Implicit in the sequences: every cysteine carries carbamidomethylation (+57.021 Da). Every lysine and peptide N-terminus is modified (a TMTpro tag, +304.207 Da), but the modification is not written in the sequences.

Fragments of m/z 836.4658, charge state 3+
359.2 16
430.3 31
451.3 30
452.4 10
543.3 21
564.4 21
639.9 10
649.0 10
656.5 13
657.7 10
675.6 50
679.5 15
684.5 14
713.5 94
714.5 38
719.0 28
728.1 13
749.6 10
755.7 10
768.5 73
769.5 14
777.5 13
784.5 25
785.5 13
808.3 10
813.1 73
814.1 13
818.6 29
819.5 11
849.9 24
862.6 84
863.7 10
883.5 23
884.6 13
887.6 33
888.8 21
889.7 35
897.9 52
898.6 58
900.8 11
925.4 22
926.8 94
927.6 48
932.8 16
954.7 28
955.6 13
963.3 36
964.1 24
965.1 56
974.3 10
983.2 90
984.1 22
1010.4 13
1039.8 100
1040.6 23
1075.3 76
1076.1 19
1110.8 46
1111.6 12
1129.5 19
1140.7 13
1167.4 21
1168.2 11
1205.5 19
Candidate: TFNDDIQGTASVAVAGLLAALR
Reliability: 90%
Backbone bonds with an ion: 13 of 21; Order taken from the database: T1-I6, Q7-A10
Fragment matches: 1039.8 -> b18++; 926.8 -> b16++; 713.5 -> y7+; 983.2 -> b17++; 862.6 -> b14++; 1075.3 -> b19++; 813.1 -> b13++; 768.5 -> b12-H2O++; 897.9 -> b15++; 1110.8 -> b20++; 714.5 -> y7+ 13C; 430.3 -> y4+; 954.7 -> y10+; 719.0 -> b11-H2O++; 784.5 -> y8+; 883.5 -> y9+; 543.3 -> y5+; 1167.4 -> b21++; 359.2 -> y3+; 955.6 -> y10+ 13C; 728.1 -> b11++; 656.5 -> y6+; 785.5 -> y8+ 13C; 1140.7 -> y12+; 777.5 -> b12++; 884.6 -> y9+ 13C; 749.6 -> y16++

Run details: The sample was sourced from Homo sapiens. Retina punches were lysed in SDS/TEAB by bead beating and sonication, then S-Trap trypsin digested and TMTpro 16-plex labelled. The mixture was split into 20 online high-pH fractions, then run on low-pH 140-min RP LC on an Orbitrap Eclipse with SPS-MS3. Recorded for this sample: material: retina (macular punch inferior to fovea); mixed in multiplex: post-mortem interval 12 h and 18 h, 7 donors; fraction: high pH fraction 35% acetonitrile. For digestion, trypsin was used. Run on Orbitrap Eclipse, fragmented with CID. The fragment scans are low resolution (about ±0.5 m/z).